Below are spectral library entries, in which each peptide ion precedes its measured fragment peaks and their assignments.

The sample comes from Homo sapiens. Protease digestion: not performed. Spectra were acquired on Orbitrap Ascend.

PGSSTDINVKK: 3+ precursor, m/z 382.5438
110.071 8
120.081 7
129.066 3
129.102 60 y(1)-H2O+
130.086 23 y(1)-NH3+
135.035 7
136.076 6
147.113 18 y(1)+
157.097 3
165.102 4
168.478 3
173.128 12
175.119 5
183.149 3
186.124 5
201.124 4
202.873 7
208.884 4
220.884 5
226.119 3
226.155 3
242.114 4 b(3)+
254.161 5
257.209 4
261.127 3
264.874 4
274.858 6
275.208 8 y(2)+
278.154 6
292.868 4
293.124 3
301.206 3 y(5)++
318.860 3
324.534 4
325.188 5
332.658 5
333.525 3
369.186 4
374.278 4 y(3)+
376.894 5
377.224 10
399.698 3
412.183 5 b(5)-H2O+
437.770 13
459.230 3
468.258 7
470.275 3
471.297 4 y(4)-NH3+
473.291 9
485.795 3
486.265 14
488.319 8 y(4)+
503.266 3
529.309 4
545.220 18 b(6)+
581.318 6
601.405 7 y(5)+
617.309 9
649.372 9
698.077 4
706.390 35
716.432 4 y(6)+
745.406 19
763.417 100
Confidence: confident

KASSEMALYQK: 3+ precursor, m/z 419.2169
120.081 4
129.102 9 y(1)-H2O+
130.086 2 y(1)-NH3+
136.076 15 imm Y
147.113 3 y(1)+
149.023 3
157.134 3
181.097 4
195.113 2
200.140 2 b(2)+
212.140 1
239.150 2
240.135 4
249.160 3
257.161 6 y(2)-H2O+
258.145 13 y(2)-NH3+
275.102 2
275.172 5 y(2)+
283.144 2
287.172 2 b(3)+
292.129 8 internal YQ
293.168 3
299.688 3
304.115 2 internal SSE
311.170 1
329.180 1
337.191 5
337.693 10
339.095 2
356.193 3 b(4)-H2O+
374.205 2 b(4)+
403.198 5
405.255 2
410.214 1
438.235 24 y(3)+
467.224 1
475.251 2 a(5)+
485.235 6 y(8)++
503.247 25 b(5)+
506.191 1
528.279 2
528.349 4
534.292 2 y(4)-NH3+
535.750 2
539.132 1
551.320 21 y(4)+
566.311 3
598.366 4
616.275 2 b(6)-H2O+
622.357 27 y(5)+
634.286 22 b(6)+
669.402 1
681.339 2
687.314 2 b(7)-H2O+
691.417 2
695.423 7
705.321 10 b(7)+
753.395 3 y(6)+
766.432 5
809.416 1
818.410 2 b(8)+
820.414 12
837.440 100
862.866 1
Confidence: confident

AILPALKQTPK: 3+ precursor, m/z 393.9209
110.071 15
112.076 6
119.049 5
120.081 47
129.102 74 y(1)-H2O+
130.086 19 y(1)-NH3+
135.034 9
136.076 48
141.102 8
147.044 7
153.102 16
157.134 25 a(2)+
166.087 24
175.108 6
182.081 16
183.113 7
187.145 8
201.106 32
201.124 7
217.137 14
219.113 10
226.156 6 y(2)-H2O+
229.101 12
229.119 9
230.996 7
235.144 5
242.187 7
244.166 7 y(2)+
247.112 13
275.209 7
293.153 7
297.127 8
298.156 8
313.111 6
319.141 8
323.095 9
332.032 5
335.164 6
341.106 56
356.882 9
358.171 6
359.115 24
376.146 9
376.185 22
376.214 6
377.127 5
430.169 5
433.270 5
435.745 9
461.289 11
468.217 5
485.280 6
505.280 10
513.309 6
678.293 6
714.453 9 y(6)+
737.435 27
785.489 10 y(7)+
807.341 9
865.529 11
882.542 100 y(8)+
978.614 17
995.626 19 y(9)+
1118.671 15
Confidence: confident

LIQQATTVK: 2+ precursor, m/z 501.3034
110.071 12
130.086 4 y(1)-NH3+
136.076 4
143.081 4
145.097 8
147.113 4 y(1)+
155.081 10
173.092 8
181.097 6
199.181 56 a(2)+
214.119 5
225.099 6
226.119 22
227.176 10 b(2)+
240.098 4
243.109 13
246.181 4 y(2)+
255.145 4
257.197 10
268.166 3
270.145 3
272.172 4
287.172 6
297.156 7
311.134 29
313.153 4
315.166 11
347.229 6 y(3)+
350.223 4
358.208 3
368.193 6
370.700 4
373.220 3
386.203 11
388.220 7 y(7)++
444.258 4
448.277 7 y(4)+
477.210 4
513.243 3
519.314 16 y(5)+
614.363 20
615.366 37
630.347 8 y(6)-NH3+
644.340 3
647.373 32 y(6)+
665.331 3
670.388 13
685.399 12
686.403 43
699.442 22
711.378 3
730.430 8
756.436 6
757.433 65
758.409 46 y(7)-NH3+
775.431 100 y(7)+
813.482 5
817.461 6
827.458 8
828.476 32
844.443 3
845.456 21
888.518 20 y(8)+
982.516 13
Confidence: confident

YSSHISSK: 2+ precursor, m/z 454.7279
110.071 21 imm H
112.354 2
119.049 3
121.434 2
129.102 25 y(1)-H2O+
130.086 12 y(1)-NH3+
132.117 2
136.076 100 imm Y
143.118 3
147.045 3
147.113 8 y(1)+
156.077 6
168.441 3
169.134 3
172.270 3
173.129 3
177.643 3
178.087 11
179.741 3
183.206 3
195.077 3
195.088 6
205.098 6
223.108 29 a(2)+
225.099 10 internal SH
233.093 6 b(2)-H2O+
234.145 6 y(2)+
235.119 4
251.103 8 b(2)+
251.152 3 internal HI
286.164 10 y(5)++
312.131 10 internal SSH
320.675 11 y(6)-H2O++
321.176 22 y(3)+
324.508 3
328.205 5
329.680 16 y(6)++
338.183 8 internal SHI
341.219 4
365.575 4
373.196 19 y(7)++
425.214 13 internal SSHI
434.261 20 y(4)+
436.269 4
437.212 5
458.206 7
484.582 4
487.971 4
512.250 5
525.799 4
528.816 4
556.748 7
571.319 18 y(5)+
581.271 4
588.280 6 b(5)+
640.344 6 y(6)-H2O+
647.122 5
658.354 63 y(6)+
675.309 6 b(6)+
727.377 8 y(7)-H2O+
744.332 5 b(7)-H2O+
745.385 92 y(7)+
890.439 20
908.442 95 parent+
Confidence: confident

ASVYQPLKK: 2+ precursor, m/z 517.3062
110.071 6
113.071 6
129.102 10 y(1)-H2O+
130.086 9 y(1)-NH3+
136.076 6 imm Y
141.066 10 b(2)-H2O+
147.113 7 y(1)+
157.097 5
159.076 9 b(2)+
159.113 5
166.054 15
167.082 5
173.129 7
175.108 5
175.119 12
212.103 6
213.087 13
240.134 15 b(3)-H2O+
261.155 14
275.208 4 y(2)+
277.086 16
292.130 5
294.648 9
295.150 10
304.162 4
310.177 4
327.130 4
339.240 9 internal PLK
345.141 9
417.726 10
438.272 16 y(7)++
451.231 17
485.345 33 y(4)+
539.294 13
588.289 26
589.292 43
596.378 8 y(5)-NH3+
613.405 6 y(5)+
638.363 14
687.358 8
688.364 42
709.434 6
730.427 6
737.430 13
738.434 34
776.467 68 y(6)+
802.387 8
803.389 47
813.462 6
831.473 18
833.421 4
839.484 5
866.473 7
867.476 26
874.426 75
875.537 25 y(7)+
962.570 29 y(8)+
968.534 4
975.472 13
997.462 9
1014.484 34
1015.586 8
1032.495 100
1033.604 99 parent+
Confidence: confident